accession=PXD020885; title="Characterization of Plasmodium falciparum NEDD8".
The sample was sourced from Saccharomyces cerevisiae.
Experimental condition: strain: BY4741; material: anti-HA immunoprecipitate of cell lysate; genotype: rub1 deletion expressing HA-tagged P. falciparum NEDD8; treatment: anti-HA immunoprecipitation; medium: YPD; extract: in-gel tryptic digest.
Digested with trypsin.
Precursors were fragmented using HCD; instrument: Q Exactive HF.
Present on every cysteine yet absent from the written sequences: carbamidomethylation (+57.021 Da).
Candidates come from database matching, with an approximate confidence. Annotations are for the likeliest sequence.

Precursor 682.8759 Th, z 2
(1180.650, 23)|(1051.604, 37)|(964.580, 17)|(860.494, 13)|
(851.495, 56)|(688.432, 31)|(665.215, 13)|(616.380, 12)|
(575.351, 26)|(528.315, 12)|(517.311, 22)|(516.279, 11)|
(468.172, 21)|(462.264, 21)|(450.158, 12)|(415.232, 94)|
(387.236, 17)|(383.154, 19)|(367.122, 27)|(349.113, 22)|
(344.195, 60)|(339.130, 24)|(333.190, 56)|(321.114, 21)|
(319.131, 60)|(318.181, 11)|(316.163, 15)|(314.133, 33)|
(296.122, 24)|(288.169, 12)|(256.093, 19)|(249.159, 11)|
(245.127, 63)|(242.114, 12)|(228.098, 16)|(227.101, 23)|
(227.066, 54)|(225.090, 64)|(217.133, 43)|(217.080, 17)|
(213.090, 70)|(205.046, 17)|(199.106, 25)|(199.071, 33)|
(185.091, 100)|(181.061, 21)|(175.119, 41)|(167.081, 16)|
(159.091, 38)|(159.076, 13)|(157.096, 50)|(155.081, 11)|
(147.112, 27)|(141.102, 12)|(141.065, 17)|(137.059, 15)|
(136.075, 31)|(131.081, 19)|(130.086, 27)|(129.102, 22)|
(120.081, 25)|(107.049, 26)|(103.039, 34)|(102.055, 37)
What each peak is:
- 175.119: y1+
- 462.264: y4+
- 575.351: y5+
- 688.432: y6+
- 851.495: y7+
- 964.580: y8+
- 1051.604: y9+
- 1180.650: y10+
- 185.091: b2+
- 314.133: b3+
- 167.081: b2-H2O+
- 296.122: b3-H2O+
- 383.154: b4-H2O+
- 157.096: a2+
- 102.055: imm E
- 136.075: imm Y
Best hit: SPESLYLLSSLR
How sure: 99%
PTMs: none; Chemical formula: C61H101N15O20; Error: +1.8 ppm; Share of listed intensity explained: 30%; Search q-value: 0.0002; Source protein: Midasin (MDN1, Q12019); Species: Saccharomyces cerevisiae; Observed mass: 1363.737 Da; Residues the ladder does not order: S1-P2, S9-L11